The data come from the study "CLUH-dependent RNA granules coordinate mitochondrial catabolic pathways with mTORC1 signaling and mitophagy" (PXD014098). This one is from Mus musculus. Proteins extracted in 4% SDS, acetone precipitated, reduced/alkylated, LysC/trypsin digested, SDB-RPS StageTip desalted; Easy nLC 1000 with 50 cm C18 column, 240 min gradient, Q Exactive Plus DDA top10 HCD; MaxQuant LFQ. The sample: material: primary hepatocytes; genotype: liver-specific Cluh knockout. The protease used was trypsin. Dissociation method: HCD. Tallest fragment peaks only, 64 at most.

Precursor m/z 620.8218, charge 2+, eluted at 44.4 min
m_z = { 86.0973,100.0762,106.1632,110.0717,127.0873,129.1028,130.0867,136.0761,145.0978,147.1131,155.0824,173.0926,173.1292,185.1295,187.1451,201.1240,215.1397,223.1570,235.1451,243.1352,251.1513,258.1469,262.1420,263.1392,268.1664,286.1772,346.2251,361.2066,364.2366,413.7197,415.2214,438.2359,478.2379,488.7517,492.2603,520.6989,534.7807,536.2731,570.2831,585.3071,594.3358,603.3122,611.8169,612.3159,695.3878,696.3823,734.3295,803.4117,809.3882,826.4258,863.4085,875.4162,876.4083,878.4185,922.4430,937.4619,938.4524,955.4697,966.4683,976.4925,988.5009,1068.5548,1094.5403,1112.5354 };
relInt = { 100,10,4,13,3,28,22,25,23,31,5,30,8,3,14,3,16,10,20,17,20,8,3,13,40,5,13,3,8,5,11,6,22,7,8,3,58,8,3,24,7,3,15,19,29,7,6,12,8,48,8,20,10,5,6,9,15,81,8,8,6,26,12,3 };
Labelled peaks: 147.1131 is y1+, 438.2359 is y3+, 594.3358 is y4+, 695.3878 is y5+, 826.4258 is y6+, 413.7197 is y6++, 955.4697 is y7+, 478.2379 is y7++, 1068.5548 is y8+, 534.7807 is y8++, 585.3071 is y9++, 173.0926 is b2+, 286.1772 is b3+, 415.2214 is b4+, 803.4117 is b7+, 966.4683 is b8+, 1094.5403 is b9+, 129.1028 is y1-H2O+, 130.0867 is y1-NH3+, 258.1469 is y2-NH3+, 937.4619 is y7-H2O+, 155.0824 is b2-H2O+, 268.1664 is b3-H2O+, 145.0978 is a2+, 611.8169 is prec-H2O++, 612.3159 is prec-NH3++, 187.1451 is int(TI-CO), 215.1397 is int(TI), 243.1352 is int(IE), 86.0973 is imm. L/I, 136.0761 is imm. Y
Best candidate: ATIEMTRYQK, probability 99%
Modified residues: none; Error: +0.7 ppm; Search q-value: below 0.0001; Taxon: Mus musculus; Order taken from the database: none